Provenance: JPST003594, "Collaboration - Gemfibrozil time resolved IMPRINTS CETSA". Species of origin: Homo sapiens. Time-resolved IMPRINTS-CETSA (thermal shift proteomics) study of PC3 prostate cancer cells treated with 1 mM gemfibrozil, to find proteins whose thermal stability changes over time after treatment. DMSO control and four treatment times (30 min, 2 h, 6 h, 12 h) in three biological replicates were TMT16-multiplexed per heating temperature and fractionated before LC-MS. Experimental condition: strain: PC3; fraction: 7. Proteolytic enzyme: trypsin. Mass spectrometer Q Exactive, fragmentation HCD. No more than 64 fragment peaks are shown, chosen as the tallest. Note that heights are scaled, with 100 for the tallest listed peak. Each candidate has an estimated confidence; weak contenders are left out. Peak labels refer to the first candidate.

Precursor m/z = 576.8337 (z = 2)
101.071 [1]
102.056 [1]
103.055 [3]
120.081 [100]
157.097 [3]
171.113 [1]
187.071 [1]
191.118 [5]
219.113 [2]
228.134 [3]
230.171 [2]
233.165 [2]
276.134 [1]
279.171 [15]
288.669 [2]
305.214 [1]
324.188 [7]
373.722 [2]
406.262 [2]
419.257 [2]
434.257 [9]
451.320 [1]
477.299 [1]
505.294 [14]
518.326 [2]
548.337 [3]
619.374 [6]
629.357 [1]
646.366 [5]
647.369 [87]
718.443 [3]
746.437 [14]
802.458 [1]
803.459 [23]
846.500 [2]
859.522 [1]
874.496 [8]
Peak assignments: 279.171 is y_2 | 434.257 is b_1 | 505.294 is b_2 | 647.369 is b_4 | 746.437 is b_5 | 803.459 is b_6 | 874.496 is b_7 | 629.357 is b_4-H2O | 406.262 is a_1 | 477.299 is a_2 | 548.337 is a_3 | 619.374 is a_4 | 718.443 is a_5 | 846.500 is a_7 | 157.097 is int(VG) | 171.113 is int(AV) | 191.118 is int(AF-CO) | 219.113 is int(AF) | 228.134 is int(AVG) | 276.134 is int(GAF) | 102.056 is immonium E | 120.081 is immonium F | 305.214 is intact tag
Candidate: [TMTpro]-EAAAVGAFL [0.99]
Mods: a TMTpro tag on the N-terminus
Elemental formula: C47[13C]7H86N10[15N]2O15
Calculated mass: 1151.6511 Da
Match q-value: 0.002
Source protein: Methionine adenosyltransferase 2 subunit beta (MAT2B, Q9NZL9)
Residues: 123-131
Taxon: Homo sapiens
Cleavage: one end was not made by the enzyme
Stretches of unproven order: F8-L9